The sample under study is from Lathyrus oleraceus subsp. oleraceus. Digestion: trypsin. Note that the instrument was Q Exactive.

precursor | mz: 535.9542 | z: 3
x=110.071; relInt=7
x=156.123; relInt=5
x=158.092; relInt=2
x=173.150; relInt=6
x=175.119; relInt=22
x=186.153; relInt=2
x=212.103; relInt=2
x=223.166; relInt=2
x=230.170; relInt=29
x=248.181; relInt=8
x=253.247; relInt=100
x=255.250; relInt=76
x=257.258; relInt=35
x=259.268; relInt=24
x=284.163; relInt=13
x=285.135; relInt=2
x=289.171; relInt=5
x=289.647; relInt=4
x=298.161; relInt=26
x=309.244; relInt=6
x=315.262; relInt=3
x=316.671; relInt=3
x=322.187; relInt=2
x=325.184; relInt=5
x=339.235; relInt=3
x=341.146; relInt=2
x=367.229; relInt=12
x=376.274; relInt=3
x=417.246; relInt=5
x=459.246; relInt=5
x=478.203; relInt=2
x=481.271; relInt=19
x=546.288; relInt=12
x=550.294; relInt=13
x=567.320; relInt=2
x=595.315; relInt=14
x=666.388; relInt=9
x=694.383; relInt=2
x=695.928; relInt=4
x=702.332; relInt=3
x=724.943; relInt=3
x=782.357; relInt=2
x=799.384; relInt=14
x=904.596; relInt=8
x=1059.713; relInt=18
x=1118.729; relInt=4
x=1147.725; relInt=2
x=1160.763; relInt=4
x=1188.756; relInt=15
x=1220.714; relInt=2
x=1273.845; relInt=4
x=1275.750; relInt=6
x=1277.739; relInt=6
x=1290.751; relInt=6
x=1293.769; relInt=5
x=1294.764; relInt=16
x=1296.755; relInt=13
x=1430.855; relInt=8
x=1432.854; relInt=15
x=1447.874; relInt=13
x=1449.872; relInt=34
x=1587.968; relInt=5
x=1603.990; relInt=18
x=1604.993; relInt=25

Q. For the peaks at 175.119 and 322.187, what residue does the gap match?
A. Delta = 147.068; match: phenylalanine (F) (residue mass 147.068).

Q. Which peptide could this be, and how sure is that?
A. [+229.1629]-HNNVIPNEHFR (0.99)

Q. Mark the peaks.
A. 230.170: cleaved tag, 298.161: b3²⁺, 175.119: y1, 481.271: b2, 799.384: y6, 595.315: b3, 367.229: b1, 666.388: a4, 110.071: Imm-H, 459.246: y3, 289.647: b3-NH3²⁺, 339.235: a1, 702.332: y5, 567.320: a3, 158.092: y1-NH3, 782.357: y6-NH3, 694.383: b4, 322.187: y2
Probable co-eluting peptide: [+229.1629]-K[+229.1629]K[+229.1629]DEIER (3+), giving 417.246: y3, 546.288: y4, 1059.713: b3, 1188.756: b4